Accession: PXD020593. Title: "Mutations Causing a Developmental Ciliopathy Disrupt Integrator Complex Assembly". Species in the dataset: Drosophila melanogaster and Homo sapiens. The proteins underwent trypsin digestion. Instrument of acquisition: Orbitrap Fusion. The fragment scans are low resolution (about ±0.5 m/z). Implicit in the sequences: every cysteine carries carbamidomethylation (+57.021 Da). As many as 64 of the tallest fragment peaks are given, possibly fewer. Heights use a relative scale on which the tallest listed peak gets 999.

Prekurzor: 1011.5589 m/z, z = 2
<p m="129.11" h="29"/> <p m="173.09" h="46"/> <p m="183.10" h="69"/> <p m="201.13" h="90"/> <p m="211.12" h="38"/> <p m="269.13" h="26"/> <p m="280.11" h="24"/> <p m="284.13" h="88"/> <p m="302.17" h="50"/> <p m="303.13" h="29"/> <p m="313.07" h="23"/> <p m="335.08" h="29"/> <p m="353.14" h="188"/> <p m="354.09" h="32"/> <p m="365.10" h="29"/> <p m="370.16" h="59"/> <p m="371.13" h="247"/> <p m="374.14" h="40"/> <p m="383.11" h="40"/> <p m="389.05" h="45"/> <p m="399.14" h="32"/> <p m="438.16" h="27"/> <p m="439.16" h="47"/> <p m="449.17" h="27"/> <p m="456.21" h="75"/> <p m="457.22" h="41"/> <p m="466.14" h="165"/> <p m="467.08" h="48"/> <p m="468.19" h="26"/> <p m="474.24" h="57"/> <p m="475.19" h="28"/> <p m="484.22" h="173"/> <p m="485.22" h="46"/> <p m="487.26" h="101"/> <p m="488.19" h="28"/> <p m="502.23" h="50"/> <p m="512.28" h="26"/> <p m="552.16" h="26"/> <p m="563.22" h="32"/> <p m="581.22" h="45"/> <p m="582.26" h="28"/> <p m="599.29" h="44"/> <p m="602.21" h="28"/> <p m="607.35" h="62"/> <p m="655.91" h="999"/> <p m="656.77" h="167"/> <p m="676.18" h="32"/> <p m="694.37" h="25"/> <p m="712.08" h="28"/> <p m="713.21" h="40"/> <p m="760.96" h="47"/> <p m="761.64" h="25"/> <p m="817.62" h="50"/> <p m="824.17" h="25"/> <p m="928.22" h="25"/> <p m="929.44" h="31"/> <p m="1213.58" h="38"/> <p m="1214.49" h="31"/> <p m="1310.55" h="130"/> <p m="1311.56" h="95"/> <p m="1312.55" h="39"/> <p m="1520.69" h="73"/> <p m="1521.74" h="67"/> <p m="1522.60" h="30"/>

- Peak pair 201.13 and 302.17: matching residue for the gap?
  The gap comes to 101.04. The residue that fits is threonine (T), residue mass 101.05.

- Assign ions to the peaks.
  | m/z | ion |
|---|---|
| 303.13 | y3+ |
| 374.14 | y4+ |
| 487.26 | y5+ |
| 602.21 | y6+ |
| 1213.58 | y12+ |
| 607.35 | y12++ |
| 1310.55 | y13+ |
| 655.91 | y13++ |
| 1520.69 | y15+ |
| 760.96 | y15++ |
| 201.13 | b2+ |
| 302.17 | b3+ |
| 389.05 | b4+ |
| 502.23 | b5+ |
| 599.29 | b6+ |
| 183.10 | b2-H2O+ |
| 284.13 | b3-H2O+ |
| 371.13 | b4-H2O+ |
| 484.22 | b5-H2O+ |
| 581.22 | b6-H2O+ |
| 694.37 | b7-H2O+ |
| 173.09 | a2+ |
| 474.24 | a5+ |
| 488.19 | y5+ isotope |
| 1214.49 | y12+ isotope |
| 1311.56 | y13+ isotope |
| 1521.74 | y15+ isotope |

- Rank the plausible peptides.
  SLTSLPLPPGMNVLDLAGAR - 0.99

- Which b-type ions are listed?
  b2, b3, b4, b5 and b6.

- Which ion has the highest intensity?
  The signal at m/z 655.91 corresponds to y13++, namely the last 13 residues (PPGMNVLDLAGAR), charge 2+.